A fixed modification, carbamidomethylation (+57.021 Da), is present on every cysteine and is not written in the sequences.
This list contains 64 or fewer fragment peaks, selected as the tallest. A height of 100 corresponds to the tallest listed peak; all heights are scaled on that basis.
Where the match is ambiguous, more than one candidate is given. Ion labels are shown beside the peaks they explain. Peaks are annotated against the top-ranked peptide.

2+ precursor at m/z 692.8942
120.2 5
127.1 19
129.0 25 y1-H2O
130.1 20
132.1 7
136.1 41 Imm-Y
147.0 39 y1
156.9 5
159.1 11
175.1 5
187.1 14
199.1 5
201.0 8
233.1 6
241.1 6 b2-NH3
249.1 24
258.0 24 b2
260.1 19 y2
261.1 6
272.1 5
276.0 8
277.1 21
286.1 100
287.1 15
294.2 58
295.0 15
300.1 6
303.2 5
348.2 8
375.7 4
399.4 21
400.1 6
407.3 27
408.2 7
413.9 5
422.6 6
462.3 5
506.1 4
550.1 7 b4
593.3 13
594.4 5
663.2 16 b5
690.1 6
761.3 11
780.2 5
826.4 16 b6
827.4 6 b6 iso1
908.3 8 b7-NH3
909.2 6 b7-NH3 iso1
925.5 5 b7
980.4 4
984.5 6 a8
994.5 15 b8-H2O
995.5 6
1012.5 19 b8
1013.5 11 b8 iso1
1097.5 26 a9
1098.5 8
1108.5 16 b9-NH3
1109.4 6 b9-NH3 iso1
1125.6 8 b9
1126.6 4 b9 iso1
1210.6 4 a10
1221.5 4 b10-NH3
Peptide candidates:
1) TRYEIYVSILK (99%)
Formula: C65H105N15O18
Theoretical neutral mass: 1383.7762 Da
Error: -1.7 ppm
Matched intensity: 39%
Bond coverage: 8 of 10
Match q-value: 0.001
From protein: Pleckstrin and Sec7 domain containing 3 (Psd3, A0A8I5Y8H6)
Residues: 1227-1237
Protein's organism: Rattus norvegicus
Measured neutral mass: 1383.774 Da
Residues the ladder does not order: T1-R2, Y3-E4

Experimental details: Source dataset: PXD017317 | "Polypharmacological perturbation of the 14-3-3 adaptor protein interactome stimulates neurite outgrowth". Sample species: Rattus norvegicus. Experimental condition: material: cortical neuron lysate; time: 7 days in vitro; extract: GST-14-3-3 epsilon pull-down. Digestion enzyme: trypsin. Note that the instrument was Orbitrap Fusion. Expect fragment mass errors of up to 0.5 m/z.